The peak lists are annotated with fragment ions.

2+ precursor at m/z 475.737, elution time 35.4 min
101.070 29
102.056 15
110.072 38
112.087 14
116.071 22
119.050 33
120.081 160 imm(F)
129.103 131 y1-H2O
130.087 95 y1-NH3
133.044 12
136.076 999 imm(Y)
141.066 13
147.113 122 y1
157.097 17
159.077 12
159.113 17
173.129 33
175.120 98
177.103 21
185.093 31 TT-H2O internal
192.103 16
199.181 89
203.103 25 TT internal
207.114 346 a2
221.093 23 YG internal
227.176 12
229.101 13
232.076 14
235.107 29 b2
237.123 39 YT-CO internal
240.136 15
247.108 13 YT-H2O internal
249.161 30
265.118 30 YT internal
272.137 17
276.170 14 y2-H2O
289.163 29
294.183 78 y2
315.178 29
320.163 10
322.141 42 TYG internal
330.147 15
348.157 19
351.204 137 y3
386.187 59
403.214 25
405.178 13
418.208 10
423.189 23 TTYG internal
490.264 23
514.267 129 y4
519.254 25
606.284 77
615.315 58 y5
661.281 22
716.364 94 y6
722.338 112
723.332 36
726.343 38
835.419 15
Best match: AYTTYGFK
ID confidence: secure
PTMs: none; Formula: C46H63N9O13; Cleavages seen: 6 of 7; Measured neutral mass: 949.459 Da; Stretches of unproven order: A1-Y2

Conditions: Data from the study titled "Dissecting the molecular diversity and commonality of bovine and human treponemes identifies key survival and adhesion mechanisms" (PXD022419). Experimental condition: material: cell pellet. Proteolytic enzyme: trypsin. Run on Q Exactive.